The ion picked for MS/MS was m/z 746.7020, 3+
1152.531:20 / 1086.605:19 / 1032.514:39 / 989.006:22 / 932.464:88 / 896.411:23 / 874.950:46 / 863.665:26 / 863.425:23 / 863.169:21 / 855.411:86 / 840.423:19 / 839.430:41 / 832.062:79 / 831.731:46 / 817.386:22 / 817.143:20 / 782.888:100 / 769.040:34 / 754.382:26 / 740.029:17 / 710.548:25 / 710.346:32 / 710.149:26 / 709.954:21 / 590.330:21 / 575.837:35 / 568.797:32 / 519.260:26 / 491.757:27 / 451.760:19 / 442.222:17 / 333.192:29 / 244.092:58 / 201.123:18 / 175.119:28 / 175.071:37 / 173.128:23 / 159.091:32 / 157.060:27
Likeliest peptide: SSSLDALGPTRKEEEASFWK
ID confidence: highly likely, 90%
Monoisotopic mass: 2237.0964 Da; Matched intensity: 45%; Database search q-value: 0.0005; From protein: Uncharacterized protein C1orf198 (C1orf198, Q9H425); Residues: 173-192; Neutral mass: 2237.084 Da
Annotation: 333.19 = y(2), 896.41 = y(7), 754.38 = y(12)++, 782.89 = y(13)++, 839.43 = y(14)++, 874.95 = y(15)++, 932.46 = y(16)++, 989.01 = y(17)++, 1032.51 = y(18)++, 175.07 = b(2), 157.06 = b(2)-H2O, 244.09 = b(3)-H2O, 173.13 = int(SL-CO), 201.12 = int(SL), 159.09 = imm(W)

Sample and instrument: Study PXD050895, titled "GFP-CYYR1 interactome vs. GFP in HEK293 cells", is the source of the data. Source organism: Homo sapiens. Experimental condition: strain: HEK293; material: cell lysate; extract: GFP-Trap affinity pull-down. Protein cleavage by trypsin. Data were collected with HCD fragmentation on Q Exactive HF-X.